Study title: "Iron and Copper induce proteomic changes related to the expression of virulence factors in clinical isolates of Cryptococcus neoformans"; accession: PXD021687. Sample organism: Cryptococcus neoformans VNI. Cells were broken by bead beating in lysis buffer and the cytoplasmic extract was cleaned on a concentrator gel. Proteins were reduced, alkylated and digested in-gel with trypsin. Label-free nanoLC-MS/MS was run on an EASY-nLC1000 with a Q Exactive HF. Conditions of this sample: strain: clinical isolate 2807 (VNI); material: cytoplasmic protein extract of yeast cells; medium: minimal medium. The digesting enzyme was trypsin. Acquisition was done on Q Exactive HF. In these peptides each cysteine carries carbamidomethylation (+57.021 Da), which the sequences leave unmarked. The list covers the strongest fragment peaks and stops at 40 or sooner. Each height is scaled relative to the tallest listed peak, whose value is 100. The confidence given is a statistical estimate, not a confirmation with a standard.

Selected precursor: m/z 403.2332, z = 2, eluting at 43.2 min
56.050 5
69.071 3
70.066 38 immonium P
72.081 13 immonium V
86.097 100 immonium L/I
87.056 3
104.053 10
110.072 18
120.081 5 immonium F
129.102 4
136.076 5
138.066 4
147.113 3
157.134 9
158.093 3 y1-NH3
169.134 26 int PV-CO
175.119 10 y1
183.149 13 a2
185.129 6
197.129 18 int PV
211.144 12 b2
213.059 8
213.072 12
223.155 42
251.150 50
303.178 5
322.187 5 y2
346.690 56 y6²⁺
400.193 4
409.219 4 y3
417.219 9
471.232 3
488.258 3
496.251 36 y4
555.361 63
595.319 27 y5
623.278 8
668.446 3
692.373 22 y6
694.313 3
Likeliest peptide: IPVSSFR, 99%
Mods: none | Theoretical neutral mass: 804.4494 Da | Backbone bonds with an ion: 6 of 6 | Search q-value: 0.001 | Residues the ladder does not order: none